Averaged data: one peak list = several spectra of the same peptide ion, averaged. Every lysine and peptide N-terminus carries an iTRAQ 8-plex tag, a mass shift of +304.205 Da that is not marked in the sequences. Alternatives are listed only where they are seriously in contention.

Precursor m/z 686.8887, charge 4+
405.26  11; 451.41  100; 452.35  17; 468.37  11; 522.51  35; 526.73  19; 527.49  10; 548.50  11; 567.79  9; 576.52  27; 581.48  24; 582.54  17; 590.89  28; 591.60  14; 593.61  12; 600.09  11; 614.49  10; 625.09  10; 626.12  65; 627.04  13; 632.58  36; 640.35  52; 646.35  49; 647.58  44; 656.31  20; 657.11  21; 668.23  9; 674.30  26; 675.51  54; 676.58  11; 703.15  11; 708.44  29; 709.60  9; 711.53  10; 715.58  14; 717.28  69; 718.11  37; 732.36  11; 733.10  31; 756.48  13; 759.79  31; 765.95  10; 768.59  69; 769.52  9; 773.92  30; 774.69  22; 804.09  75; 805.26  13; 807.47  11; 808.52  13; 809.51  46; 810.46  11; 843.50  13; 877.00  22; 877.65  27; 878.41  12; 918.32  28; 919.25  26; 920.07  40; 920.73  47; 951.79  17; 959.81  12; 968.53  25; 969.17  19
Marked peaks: y1+ = 451.41; y1+ M+1 = 452.35; b1+ = 468.37; b2+ = 581.48; y2+ = 614.49; y3+ = 715.58; b10++ = 717.28; b11++ = 773.92; b4+ = 809.51; b4+ M+1 = 810.46; y4+ = 843.50; y13++ = 920.07; b14++ = 951.79; y14++ = 968.53
ID: YLVEPIDEVAIQNLQTYK [0.99]
Modified residues: only the fixed ones
Molecular formula: C112[13C]14H202N28[15N]2O37
Theoretical neutral mass: 2743.5258 Da
Bond coverage: 10 of 17
From protein: Heat shock protein 90-5, chloroplastic (HSP90-5, Q9SIF2)
Species: Arabidopsis thaliana
Order taken from the database: V3-E4, I6-A10, Q12-L14

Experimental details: Sampled organism(s): Arabidopsis thaliana. The experiment used CID for fragmentation. Low-resolution MS/MS; allow 0.5 m/z on fragment masses.